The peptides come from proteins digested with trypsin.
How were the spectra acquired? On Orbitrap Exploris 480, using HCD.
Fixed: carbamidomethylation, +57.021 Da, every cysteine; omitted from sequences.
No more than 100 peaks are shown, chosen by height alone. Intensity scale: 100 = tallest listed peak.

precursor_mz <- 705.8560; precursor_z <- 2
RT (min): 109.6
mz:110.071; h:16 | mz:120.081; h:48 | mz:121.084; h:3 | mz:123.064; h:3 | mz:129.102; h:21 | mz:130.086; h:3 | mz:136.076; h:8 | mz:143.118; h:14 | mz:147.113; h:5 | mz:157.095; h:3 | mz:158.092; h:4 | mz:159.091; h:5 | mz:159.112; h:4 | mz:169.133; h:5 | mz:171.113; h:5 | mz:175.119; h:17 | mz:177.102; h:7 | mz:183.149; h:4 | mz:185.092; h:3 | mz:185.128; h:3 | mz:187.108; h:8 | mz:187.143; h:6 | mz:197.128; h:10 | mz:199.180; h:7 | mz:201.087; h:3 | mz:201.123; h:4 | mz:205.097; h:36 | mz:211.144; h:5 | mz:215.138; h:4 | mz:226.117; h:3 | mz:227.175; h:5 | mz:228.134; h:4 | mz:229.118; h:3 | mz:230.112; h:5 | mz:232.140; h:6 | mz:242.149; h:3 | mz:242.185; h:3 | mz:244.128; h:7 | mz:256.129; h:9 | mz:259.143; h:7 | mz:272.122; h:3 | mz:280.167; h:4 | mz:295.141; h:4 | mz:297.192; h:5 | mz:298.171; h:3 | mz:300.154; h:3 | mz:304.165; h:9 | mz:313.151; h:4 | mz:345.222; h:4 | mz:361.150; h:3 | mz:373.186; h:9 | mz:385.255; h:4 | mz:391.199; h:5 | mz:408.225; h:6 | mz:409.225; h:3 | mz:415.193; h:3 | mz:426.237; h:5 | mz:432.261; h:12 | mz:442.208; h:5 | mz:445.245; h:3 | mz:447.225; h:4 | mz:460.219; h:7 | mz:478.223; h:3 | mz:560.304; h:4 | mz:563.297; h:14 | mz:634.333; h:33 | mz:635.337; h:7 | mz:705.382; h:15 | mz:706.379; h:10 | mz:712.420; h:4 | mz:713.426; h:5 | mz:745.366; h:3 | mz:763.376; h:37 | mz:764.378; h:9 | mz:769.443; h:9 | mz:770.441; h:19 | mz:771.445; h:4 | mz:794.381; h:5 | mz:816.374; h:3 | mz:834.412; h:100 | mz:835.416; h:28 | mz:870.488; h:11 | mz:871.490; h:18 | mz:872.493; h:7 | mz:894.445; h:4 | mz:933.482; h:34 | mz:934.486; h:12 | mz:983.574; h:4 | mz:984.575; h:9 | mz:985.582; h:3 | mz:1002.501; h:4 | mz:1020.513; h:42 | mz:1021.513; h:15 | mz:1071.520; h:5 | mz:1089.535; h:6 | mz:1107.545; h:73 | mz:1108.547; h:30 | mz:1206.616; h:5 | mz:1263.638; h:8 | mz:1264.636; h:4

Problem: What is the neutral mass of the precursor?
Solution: Evaluating 2 × (m/z − 1.00728) gives 1409.697 Da.

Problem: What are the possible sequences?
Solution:
1. FGVSSVAEAMSLGR (near certain, 99%)

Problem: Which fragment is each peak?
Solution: 120.081 [immonium F] | 121.084 [immonium F 13C] | 129.102 [internal-GV-28] | 143.118 [internal-VA-28] | 157.095 [internal-GV] | 158.092 [y1-17] | 159.112 [internal-VS-28] | 171.113 [internal-VA] | 175.119 [y1] | 177.102 [a2] | 187.108 [internal-VS] | 201.087 [internal-AE] | 201.123 [internal-SL] | 205.097 [b2] | 226.117 [internal-GVS-18] | 232.140 [y2] | 244.128 [internal-GVS] | 272.122 [internal-AEA] | 300.154 [internal-VAE] | 304.165 [b3] | 345.222 [y3] | 373.186 [b4-18] | 391.199 [b4] | 460.219 [b5-18] | 563.297 [y5] | 634.333 [y6] | 635.337 [y6 13C] | 745.366 [y7-18] | 763.376 [y7] | 764.378 [y7 13C] | 834.412 [y8] | 835.416 [y8 13C] | 933.482 [y9] | 934.486 [y9 13C] | 1002.501 [y10-18] | 1020.513 [y10] | 1021.513 [y10 13C] | 1089.535 [y11-18] | 1107.545 [y11] | 1108.547 [y11 13C] | 1206.616 [y12] | 1263.638 [y13] | 1264.636 [y13 13C]

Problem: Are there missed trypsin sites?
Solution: None.